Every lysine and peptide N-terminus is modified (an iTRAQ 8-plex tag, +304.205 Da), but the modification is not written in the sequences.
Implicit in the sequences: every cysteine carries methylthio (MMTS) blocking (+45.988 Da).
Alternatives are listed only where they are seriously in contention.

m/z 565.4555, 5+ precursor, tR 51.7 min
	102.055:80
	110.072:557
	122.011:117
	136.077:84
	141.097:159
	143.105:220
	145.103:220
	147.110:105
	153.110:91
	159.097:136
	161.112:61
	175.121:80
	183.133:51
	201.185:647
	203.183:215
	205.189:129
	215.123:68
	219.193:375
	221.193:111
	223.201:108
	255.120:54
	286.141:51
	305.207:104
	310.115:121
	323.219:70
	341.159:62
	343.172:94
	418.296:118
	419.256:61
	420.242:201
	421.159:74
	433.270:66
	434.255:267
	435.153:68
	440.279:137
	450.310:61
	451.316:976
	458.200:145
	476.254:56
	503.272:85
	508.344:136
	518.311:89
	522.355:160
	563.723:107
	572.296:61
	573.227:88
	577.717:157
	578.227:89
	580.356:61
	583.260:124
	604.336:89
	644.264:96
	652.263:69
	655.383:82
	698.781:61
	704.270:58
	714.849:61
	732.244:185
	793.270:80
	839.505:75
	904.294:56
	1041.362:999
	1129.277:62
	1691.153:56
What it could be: {"ECCHGDLLECADDRADLAK": "99%"}
Modified residues: only the fixed ones
Explained intensity: 43%
Cleavages seen: 10 of 18
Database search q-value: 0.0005
Measured neutral mass: 2822.241 Da
Fragment annotation: imm E = 102.055, imm H = 110.072, int(GDL) = 286.141, int(HGD) = 310.115, int(DRA) = 343.172, b1 = 434.255, b4++ = 435.153, y1 = 451.316, int(ADDR) = 458.200, y2 = 522.355, b7++ = 577.717, b2 = 583.260, y8++ = 604.336, b9++ = 698.781, b3 = 732.244, b6 = 1041.362

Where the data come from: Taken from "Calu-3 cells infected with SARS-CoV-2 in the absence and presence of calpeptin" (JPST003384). Source species: Homo sapiens. The sample: strain: Calu-3; material: cells. Digestion: trypsin. The spectra were recorded on TripleTOF 5600.